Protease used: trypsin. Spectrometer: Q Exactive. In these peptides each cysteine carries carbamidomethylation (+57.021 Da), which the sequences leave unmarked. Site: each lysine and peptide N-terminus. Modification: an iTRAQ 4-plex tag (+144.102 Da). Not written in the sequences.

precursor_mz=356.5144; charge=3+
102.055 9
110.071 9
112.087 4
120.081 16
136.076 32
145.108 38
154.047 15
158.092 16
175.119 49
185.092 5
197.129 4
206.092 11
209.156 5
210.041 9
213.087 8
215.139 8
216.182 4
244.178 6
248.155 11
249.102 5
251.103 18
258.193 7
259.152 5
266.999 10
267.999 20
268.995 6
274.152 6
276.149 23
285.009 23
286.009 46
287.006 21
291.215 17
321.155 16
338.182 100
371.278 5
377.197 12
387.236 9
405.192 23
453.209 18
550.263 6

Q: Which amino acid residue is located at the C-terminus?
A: Arginine (R).

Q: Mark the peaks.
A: 102.055 -> immonium E; 112.087 -> immonium R-NH3; 136.076 -> immonium Y; 145.108 -> tag ion; 158.092 -> y1-NH3; 175.119 -> y1; 185.092 -> internal PD-CO; 213.087 -> internal PD; 248.155 -> a1; 276.149 -> b1; 321.155 -> y2-NH3; 338.182 -> y2; 377.197 -> a2; 405.192 -> b2; 453.209 -> y3; 550.263 -> y4

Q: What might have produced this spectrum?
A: MELPDYR - almost certain, 99%

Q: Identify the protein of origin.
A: NADH dehydrogenase [ubiquinone] 1 beta subcomplex subunit 3 (Ndufb3, Q9CQZ6), residues 20 to 26.

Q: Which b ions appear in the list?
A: b1 and b2.

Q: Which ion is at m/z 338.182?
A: The peak at m/z 338.182 belongs to y2, i.e. the last 2 residues (YR), charge 1+.

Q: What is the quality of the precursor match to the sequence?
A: By calculation the m/z is 356.5152, which means an error of -2.4 ppm.